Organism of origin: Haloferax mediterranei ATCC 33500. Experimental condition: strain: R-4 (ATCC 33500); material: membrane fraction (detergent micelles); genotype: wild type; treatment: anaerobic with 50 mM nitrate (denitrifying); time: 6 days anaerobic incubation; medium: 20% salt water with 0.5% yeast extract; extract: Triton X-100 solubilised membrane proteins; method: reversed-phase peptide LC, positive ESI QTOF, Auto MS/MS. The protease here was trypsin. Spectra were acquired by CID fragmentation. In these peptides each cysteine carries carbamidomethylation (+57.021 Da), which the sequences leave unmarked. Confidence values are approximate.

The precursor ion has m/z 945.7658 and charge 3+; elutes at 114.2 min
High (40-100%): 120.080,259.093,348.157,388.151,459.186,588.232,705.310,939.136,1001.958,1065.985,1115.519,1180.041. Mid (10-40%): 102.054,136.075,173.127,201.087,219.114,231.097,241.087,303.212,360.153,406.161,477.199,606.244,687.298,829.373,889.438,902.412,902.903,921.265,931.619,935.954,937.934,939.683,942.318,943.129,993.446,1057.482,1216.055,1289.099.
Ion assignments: [(303.212, "y2"), (889.438, "y8"), (902.412, "y16++"), (937.934, "y17++"), (1001.958, "y18++"), (1065.985, "y19++"), (1115.519, "y20++"), (1180.041, "y21++"), (1289.099, "y23++"), (259.093, "b2"), (406.161, "b3"), (477.199, "b4"), (606.244, "b5"), (705.310, "b6"), (993.446, "y18-NH3++"), (1057.482, "y19-NH3++"), (388.151, "b3-H2O"), (459.186, "b4-H2O"), (588.232, "b5-H2O"), (687.298, "b6-H2O"), (102.054, "a1"), (231.097, "a2"), (201.087, "AE internal"), (219.114, "FA internal"), (348.157, "EFA internal"), (120.080, "Imm-F"), (136.075, "Imm-Y")]
Possible identities:
  EEFAEVQQAFAAYADEFAADVDDKR 0.90
Modified residues: none; Elemental formula: C125H179N31O45; Theoretical neutral mass: 2834.2671 Da; Precursor mass error: +3.0 ppm; Matched intensity: 75%; Cleavages seen: 10 of 24; Protein: Gas vesicle protein C (gvpC, Q02228); Location: 15-39; Species: Haloferax mediterranei; Neutral mass: 2834.276 Da